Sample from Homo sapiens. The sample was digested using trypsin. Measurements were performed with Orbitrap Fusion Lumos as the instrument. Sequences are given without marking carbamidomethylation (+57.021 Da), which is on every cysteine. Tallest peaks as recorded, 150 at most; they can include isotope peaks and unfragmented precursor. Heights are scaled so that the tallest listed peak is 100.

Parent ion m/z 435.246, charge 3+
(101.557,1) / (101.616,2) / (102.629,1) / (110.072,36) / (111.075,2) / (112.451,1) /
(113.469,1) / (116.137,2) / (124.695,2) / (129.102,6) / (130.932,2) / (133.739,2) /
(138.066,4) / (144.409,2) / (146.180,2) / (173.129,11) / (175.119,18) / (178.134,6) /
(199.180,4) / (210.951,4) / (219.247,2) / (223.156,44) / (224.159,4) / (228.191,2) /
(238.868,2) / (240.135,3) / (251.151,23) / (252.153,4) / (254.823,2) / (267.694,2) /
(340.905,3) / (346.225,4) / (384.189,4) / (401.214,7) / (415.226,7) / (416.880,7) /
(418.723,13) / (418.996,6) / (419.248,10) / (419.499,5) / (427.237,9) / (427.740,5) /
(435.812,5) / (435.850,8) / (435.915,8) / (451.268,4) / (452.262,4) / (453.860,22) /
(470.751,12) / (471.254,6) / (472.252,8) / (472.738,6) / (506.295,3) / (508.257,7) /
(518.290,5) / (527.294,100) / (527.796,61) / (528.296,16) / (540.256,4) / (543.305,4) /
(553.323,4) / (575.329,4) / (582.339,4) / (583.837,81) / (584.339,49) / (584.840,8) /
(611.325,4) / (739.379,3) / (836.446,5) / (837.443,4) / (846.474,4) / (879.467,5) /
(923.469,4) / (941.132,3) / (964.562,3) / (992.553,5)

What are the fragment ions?
175.12 y1 +R, 401.21 y3 +PE, 472.25 y4 +A, 427.24 y7++ +PQR, 470.75 y8++ +S, 527.29 y9++ +L, 583.84 y10++ +L, 251.15 b2 +HL, 451.27 b4 +LS, 452.26 b8++, 384.19 y3-NH3, 611.33 y5-NH3, 836.45 y7-NH3, 418.72 y7-NH3++, 923.47 y8-NH3, 518.29 y9-H2O++, 575.33 y10-NH3++, 346.23 b3-H2O, 223.16 a2, 110.07 imm H, 111.08 imm H M+1, 224.16 a2 M+1, 252.15 b2 M+1, 427.74 y7++ M+1, 471.25 y8++ M+1, 527.80 y9++ M+1, 528.30 y9++ M+2, 584.34 y10++ M+1, 584.84 y10++ M+2, 837.44 y7-NH3 M+1

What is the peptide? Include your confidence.
HLLSPQRAPER
P(correct): 0.99

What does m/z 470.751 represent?
m/z 470.751 is labelled y8++, which refers to the last 8 residues (SPQRAPER), charge 2+.

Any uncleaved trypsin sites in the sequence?
The number of missed sites is 1: after R7.

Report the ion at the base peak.
For m/z 527.294, the assignment is y9++: the last 9 residues (LSPQRAPER), charge 2+.